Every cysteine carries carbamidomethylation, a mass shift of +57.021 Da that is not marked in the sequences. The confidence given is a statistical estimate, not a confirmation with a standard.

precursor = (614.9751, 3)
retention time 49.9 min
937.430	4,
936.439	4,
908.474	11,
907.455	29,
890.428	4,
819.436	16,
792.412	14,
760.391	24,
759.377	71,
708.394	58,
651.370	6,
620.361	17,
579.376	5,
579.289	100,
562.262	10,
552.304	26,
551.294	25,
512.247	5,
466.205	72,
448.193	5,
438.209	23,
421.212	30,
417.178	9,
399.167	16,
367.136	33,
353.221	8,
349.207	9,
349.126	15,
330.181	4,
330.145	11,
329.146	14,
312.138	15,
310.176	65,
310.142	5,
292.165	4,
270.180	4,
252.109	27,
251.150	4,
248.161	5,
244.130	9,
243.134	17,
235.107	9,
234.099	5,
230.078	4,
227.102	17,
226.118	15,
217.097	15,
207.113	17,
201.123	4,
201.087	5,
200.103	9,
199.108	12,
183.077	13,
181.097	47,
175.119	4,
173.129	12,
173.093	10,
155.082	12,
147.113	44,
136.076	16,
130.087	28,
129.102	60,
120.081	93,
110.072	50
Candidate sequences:
  [+42.0106]-HNDVVPTMAQGVLEYK - 0.45
  [+42.0106]-HNDVVPTMAQGVIEYK - 0.45
I/L variants: identical fragment masses.
Peak assignments, assuming the first: 110.072: immonium H, 129.102: y_1-H2O, 130.087: y_1-NH3, 136.076: immonium Y, 147.113: y_1, 270.180: int. GVL, 292.165: y_2-H2O, 310.176: y_2, 329.146: int. NDV, 421.212: y_3-H2O, 552.304: y_4, 651.370: y_5, 708.394: y_6

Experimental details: Sample species: Homo sapiens. Protease for the digest: trypsin. The data were collected using HCD fragmentation.